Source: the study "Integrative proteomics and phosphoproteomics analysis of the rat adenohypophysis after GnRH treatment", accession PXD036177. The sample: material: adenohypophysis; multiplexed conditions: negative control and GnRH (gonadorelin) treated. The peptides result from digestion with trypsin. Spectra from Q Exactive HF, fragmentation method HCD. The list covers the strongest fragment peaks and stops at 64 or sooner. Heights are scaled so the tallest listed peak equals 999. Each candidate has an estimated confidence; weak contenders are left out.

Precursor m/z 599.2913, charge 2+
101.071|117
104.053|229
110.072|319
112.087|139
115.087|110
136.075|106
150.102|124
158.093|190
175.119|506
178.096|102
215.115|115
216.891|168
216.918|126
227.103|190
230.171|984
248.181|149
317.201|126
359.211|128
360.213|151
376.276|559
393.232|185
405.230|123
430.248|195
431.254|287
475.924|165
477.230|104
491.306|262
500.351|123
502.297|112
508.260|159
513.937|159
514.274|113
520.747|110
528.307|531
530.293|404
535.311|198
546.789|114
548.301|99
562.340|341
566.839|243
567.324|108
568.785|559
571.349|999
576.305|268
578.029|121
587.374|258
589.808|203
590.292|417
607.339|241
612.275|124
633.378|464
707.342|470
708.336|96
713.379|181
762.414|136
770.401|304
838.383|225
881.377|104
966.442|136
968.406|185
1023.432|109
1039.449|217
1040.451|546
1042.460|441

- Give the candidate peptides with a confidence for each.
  {"[TMT6plex]-SC[Carbamidomethyl]VMMQGR": "confident, 99%"}

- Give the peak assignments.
  Q immonium 101.071
M immonium 104.053
R-NH3 immonium 112.087
y1-NH3 158.093
y1 175.119
y2-NH3 215.115
intact tag 230.171
b1 317.201
b2 477.230
a3 548.301
b3 576.305
precursor-H2O(2+) 590.292
b4 707.342
b5 838.383
y7 881.377
b6 966.442

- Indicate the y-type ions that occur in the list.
  y1 and y7.